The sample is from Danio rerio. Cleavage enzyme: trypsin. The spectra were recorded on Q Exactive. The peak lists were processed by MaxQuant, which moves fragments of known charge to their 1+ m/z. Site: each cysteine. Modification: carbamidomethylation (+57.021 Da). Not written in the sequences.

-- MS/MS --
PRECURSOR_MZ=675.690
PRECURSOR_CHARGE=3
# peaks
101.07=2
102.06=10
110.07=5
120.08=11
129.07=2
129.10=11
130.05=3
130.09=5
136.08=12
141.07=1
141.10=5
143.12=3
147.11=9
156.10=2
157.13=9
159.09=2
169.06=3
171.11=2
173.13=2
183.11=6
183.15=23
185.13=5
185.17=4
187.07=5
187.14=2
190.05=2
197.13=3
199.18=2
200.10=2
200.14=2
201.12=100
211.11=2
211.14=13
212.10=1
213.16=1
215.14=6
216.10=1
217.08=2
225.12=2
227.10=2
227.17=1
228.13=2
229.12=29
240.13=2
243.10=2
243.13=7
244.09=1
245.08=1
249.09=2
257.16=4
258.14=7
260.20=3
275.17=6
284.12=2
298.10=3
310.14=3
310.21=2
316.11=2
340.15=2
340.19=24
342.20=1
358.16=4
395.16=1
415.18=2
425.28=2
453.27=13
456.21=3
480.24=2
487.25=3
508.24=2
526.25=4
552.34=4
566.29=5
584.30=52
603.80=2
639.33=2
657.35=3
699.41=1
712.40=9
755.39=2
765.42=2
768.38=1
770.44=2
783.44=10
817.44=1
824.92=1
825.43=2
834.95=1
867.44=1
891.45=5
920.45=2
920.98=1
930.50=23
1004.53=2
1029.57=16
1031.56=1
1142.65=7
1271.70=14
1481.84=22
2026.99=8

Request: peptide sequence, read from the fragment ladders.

Precursor (3+) at m/z 675.690: neutral mass 2024.048 Da.

Series: y; read from: C-terminus; start: water plus a proton (19.018):
y1 147.11: +128.09 = K
y2 275.17: +128.06 = Q
y4 487.25: +212.08 = perhaps D + P (order unknown)
y5 584.30: +97.05 = P
y6 712.40: +128.10 = K
y7 783.44: +71.04 = A
y8 930.50: +147.06 = F
y9 1029.57: +99.07 = V
y10 1142.65: +113.08 = L/I
y11 1271.70: +129.05 = E
y13 1481.84: +210.14 = perhaps L/I + P (order unknown)
Between the last y ion and the whole peptide (MH+): 543.22 = a gap, not read here

b ions in order from the N-terminus, measured from a proton (1.007):
b2 229.12: +228.11 = perhaps D + L/I, or E + V, or M + P (order unknown)
b3 358.16: +129.04 = E
b4 415.18: +57.02 = G

Across the two ladders, b 415.18 to the complement of y 1481.84: 129.04 = E

What the steps support is (228.11 Da)EGE(210.14 Da)ELVFAKP(212.08 Da)QK; they leave the rest open. Read L as L or I.

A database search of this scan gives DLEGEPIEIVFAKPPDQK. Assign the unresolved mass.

DL weighs 228.111, for the gap of 228.11.
PI weighs 210.137, for the gap of 210.14.
PD weighs 212.080, for the gap of 212.08.
Its calculated mass is 2024.047 Da, and the precursor gives 2024.048.

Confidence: 99%
Annotation: 101.07 (immonium Q) | 102.06 (immonium E) | 120.08 (immonium F) | 129.10 (y1-H2O) | 130.09 (y1-NH3) | 147.11 (y1) | 169.06 (int. EG-H2O) | 183.15 (int. PI-CO) | 185.17 (int. IV-CO) | 187.07 (int. EG) | 200.14 (int. AK) | 201.12 (a2) | 211.11 (b2-H2O) | 211.14 (int. PI) | 213.16 (int. IV) | 215.14 (int. LE-CO) | 216.10 (int. DQ-CO) | 225.12 (int. LE-H2O) | 227.10 (int. EP) | 229.12 (b2) | 243.13 (int. LE) | 244.09 (int. DQ) | 257.16 (y2-H2O) | 258.14 (y2-NH3) | 275.17 (y2) | 284.12 (int. GEP) | 298.10 (int. EGE-H2O) | 310.14 (int. PPD) | 316.11 (int. EGE) | 340.15 (b3-H2O) | 340.19 (int. EPI) | 342.20 (int. EIV) | 358.16 (b3) | 415.18 (b4) | 453.27 (int. PIEI) | 487.25 (y4) | 552.34 (int. PIEIV) | 566.29 (y5-H2O) | 584.30 (y5) | 699.41 (int. PIEIVF) | 712.40 (y6) | 765.42 (y7-H2O) | 783.44 (y7) | 867.44 (b16-NH3 2+) | 930.50 (y8) | 1029.57 (y9) | 1142.65 (y10) | 1271.70 (y11) | 1481.84 (y13)